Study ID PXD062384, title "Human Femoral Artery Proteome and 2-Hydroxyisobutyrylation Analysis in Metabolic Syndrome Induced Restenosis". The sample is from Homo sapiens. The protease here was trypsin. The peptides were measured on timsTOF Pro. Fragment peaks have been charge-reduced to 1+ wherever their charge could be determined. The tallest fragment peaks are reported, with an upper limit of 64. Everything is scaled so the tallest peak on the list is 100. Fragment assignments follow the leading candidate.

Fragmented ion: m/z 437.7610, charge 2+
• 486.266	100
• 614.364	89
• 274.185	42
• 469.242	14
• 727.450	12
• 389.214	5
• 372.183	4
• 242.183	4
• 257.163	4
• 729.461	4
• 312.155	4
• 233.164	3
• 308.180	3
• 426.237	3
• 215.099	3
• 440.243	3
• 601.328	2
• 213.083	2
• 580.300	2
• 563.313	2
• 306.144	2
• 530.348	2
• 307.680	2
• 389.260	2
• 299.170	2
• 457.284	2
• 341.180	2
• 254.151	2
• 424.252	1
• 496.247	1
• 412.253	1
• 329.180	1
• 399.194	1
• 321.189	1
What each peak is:
233.164: a2
257.163: y2-NH3
274.185: y2
299.170: y5-NH3 2+
307.680: y5 2+
312.155: int(PDV)
341.180: int(KPD)
372.183: y3-NH3
389.214: y3
389.260: b3
469.242: y4-NH3
486.266: y4
601.328: b5
614.364: y5
727.450: y6
Likeliest peptide: FLKPDVR (secure, 99%)
Modifications: none
Molecular formula: C41H67N11O10
Calculated monoisotopic mass: 873.5072 Da
Precursor error: +0.2 ppm
Source protein: Focal adhesion kinase 1 (PTK2, Q05397)
Location: 832-838
Measured neutral mass: 873.507 Da